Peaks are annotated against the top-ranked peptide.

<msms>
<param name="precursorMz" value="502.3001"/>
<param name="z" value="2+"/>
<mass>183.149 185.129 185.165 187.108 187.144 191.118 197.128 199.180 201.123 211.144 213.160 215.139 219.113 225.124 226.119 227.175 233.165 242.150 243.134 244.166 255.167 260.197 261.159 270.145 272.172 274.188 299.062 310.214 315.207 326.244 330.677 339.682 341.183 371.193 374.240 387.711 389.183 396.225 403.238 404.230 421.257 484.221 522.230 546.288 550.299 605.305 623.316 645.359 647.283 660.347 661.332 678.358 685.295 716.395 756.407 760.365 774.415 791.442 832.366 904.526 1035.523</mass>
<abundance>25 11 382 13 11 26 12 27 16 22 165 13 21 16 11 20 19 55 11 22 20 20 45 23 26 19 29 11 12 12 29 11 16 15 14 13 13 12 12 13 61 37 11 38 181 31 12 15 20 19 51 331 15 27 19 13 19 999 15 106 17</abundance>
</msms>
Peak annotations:
185.165 a2
199.180 int IL-CO
213.160 b2
227.175 int IL
242.150 int LQ
274.188 y2
326.244 b3
330.677 y5-H2O++
339.682 y5++
371.193 int LQE
387.711 y6-NH3++
396.225 y6++
404.230 y3-NH3
421.257 y3
550.299 y4
660.347 y5-H2O
661.332 y5-NH3
678.358 y5
774.415 y6-NH3
791.442 y6
904.526 y7
Candidate: VILQEFVR [secure]
Modifications: none | Formula: C47H78N12O12 | Calculated monoisotopic mass: 1002.5862 Da | Error: -0.6 ppm | Matched intensity: 77% | Cleavages seen: 6 of 7 | Organism: Saccharomyces cerevisiae | Neutral mass: 1002.586 Da

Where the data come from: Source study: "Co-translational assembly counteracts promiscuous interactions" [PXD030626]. The sample comes from Saccharomyces cerevisiae. Sample details: material: affinity pull-down eluate. The digest was prepared with trypsin. Acquired on Orbitrap Fusion Lumos. The peak lists were processed by MaxQuant, which moves fragments of known charge to their 1+ m/z.